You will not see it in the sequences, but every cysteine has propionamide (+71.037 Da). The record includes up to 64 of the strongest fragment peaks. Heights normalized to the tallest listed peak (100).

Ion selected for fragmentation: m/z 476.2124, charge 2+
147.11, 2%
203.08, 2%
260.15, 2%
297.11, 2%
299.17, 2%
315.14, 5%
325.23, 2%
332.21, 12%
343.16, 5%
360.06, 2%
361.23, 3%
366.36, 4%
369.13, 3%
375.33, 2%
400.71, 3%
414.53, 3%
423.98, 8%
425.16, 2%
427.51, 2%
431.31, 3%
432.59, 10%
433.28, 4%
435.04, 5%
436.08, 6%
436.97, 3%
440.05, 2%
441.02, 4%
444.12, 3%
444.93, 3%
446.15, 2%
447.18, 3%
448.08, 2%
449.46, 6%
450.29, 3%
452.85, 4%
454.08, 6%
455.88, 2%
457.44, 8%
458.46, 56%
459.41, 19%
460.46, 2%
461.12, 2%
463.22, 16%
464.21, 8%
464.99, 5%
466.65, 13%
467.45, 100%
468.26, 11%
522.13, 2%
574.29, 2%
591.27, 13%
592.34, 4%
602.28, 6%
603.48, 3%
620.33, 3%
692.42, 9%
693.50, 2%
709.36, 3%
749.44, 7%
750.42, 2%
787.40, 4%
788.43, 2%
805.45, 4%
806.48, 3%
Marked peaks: {"147.11": "y1", "332.21": "y3", "463.22": "y4", "591.27": "y5", "692.42": "y6", "749.44": "y7", "432.59": "y8^2", "203.08": "b2", "260.15": "b3", "361.23": "b4", "620.33": "b6", "805.45": "b8", "574.29": "y5-NH3", "423.98": "y8-H2O^2", "343.16": "b4-H2O", "602.28": "b6-H2O", "787.40": "b8-H2O", "467.45": "prec-H2O^2", "592.34": "y5 M+1", "603.48": "b6-H2O M+1", "693.50": "y6 M+1", "750.42": "y7 M+1", "788.43": "b8-H2O M+1"}
Proposed sequence: SDGTQMGQK
Certainty: very strong, 99%
PTMs: none
Calculated monoisotopic mass: 950.4127 Da
Cleavages seen: 7 of 8
Precursor neutral mass: 950.410 Da
Residues whose order the peaks leave open: G7-Q8

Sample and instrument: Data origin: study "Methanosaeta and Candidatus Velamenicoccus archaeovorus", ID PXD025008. Experimental condition: run type: fraction series; organism: Methanosaeta and Candidatus Velamenicoccus archaeovorus (enrichment culture); material: cells; medium: methanogenic medium with limonene as carbon source; fraction: gel slice 10. Proteins were proteolysed with trypsin. Mass spectrometer LTQ Orbitrap Velos, fragmentation CID. Fragment m/z values are accurate only to about 0.5.